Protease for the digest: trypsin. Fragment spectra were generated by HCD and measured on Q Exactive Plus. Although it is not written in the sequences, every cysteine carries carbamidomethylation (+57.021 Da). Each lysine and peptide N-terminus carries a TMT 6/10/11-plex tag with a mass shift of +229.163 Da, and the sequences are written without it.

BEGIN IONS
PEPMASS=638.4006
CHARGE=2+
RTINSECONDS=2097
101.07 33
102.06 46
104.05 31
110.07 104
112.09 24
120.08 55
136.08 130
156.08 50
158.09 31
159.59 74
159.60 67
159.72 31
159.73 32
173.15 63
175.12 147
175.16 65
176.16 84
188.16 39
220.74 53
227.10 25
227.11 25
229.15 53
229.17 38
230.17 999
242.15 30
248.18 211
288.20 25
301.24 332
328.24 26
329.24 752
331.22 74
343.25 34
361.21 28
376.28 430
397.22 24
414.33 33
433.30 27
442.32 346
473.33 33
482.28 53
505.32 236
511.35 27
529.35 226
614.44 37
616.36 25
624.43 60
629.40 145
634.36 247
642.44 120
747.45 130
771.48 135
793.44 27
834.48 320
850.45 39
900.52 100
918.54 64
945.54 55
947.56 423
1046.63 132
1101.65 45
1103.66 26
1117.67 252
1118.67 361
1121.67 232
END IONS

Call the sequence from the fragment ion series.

Neutral mass 1274.787 Da (precursor m/z 638.4006, 2+).

Reading from the C-terminal end, the y series starts at water plus a proton (19.018):
y1 376.28: +357.26 = K(+229.16)
y2 505.32: +129.04 = E
y3 634.36: +129.04 = E
y4 747.45: +113.09 = L/I
y5 834.48: +87.03 = S
y6 947.56: +113.08 = L/I
From the last y ion up to MH+: 328.23 = V with the terminal +229.16

Here is the b series, read from the N-terminus and starting from a proton (1.007):
b1 329.24: +328.23 = V with the terminal +229.16
b2 442.32: +113.08 = L/I
b3 529.35: +87.03 = S
b4 642.44: +113.09 = L/I
b5 771.48: +129.04 = E
b6 900.52: +129.04 = E
End of the b ladder to MH+ - H2O: 357.26 = K(+229.16)

We match the spectrum to VLSIEEK, calculated mass 1274.785 Da. The ladders do not distinguish L from I.

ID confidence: 0.99
Identified fragments:
102.06  E immonium
230.17  intact tag
301.24  a1
329.24  b1
376.28  y1
414.33  a2
442.32  b2
505.32  y2
511.35  b3-H2O
529.35  b3
614.44  a4
624.43  b4-H2O
629.40  prec-H2O++
634.36  y3
642.44  b4
747.45  y4
771.48  b5
834.48  y5
900.52  b6
947.56  y6